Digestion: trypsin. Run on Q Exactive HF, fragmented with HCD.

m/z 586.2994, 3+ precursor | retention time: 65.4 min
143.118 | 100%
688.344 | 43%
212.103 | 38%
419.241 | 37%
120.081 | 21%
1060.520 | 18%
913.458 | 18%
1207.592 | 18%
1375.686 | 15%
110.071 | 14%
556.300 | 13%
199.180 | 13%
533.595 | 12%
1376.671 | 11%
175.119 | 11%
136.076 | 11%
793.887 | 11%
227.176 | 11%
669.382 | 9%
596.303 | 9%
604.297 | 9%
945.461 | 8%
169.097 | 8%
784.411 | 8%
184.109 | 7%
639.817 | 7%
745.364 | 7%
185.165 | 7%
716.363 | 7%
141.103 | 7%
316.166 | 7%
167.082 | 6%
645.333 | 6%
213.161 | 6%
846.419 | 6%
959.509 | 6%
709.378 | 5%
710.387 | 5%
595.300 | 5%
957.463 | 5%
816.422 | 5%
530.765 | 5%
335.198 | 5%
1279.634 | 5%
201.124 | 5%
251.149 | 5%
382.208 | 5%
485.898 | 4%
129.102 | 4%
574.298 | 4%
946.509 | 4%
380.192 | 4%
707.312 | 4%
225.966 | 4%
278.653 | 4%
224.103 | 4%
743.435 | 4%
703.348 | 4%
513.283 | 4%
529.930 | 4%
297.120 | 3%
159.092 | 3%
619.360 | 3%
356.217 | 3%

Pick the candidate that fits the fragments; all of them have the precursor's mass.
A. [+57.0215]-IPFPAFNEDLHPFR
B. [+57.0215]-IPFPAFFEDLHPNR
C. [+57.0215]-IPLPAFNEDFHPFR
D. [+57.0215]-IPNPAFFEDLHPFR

[+57.0215]-IPNPAFFEDLHPFR (D).

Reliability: highly likely, 85%
Fragment annotation: y(1) at 175.119 | y(3) at 419.241 | y(4) at 556.300 | y(4)^2+ at 278.653 | y(5) at 669.382 | y(5)^2+ at 335.198 | y(6) at 784.411 | y(7) at 913.458 | y(8) at 1060.520 | y(8)^2+ at 530.765 | y(9) at 1207.592 | y(9)^2+ at 604.297 | y(10)^2+ at 639.817 | y(11) at 1375.686 | y(11)^2+ at 688.344 | y(12)^2+ at 745.364 | y(13)^2+ at 793.887 | b(3) at 382.208 | y(9)-H2O^2+ at 595.300 | a(1) at 143.118 | internal-PA-CO at 141.103 | internal-PA at 169.097 | internal-PN-CO at 184.109 | internal-PN at 212.103 | internal-LH at 251.149 | internal-PAF at 316.166 | internal-PNPA at 380.192 | imm H at 110.071 | imm F at 120.081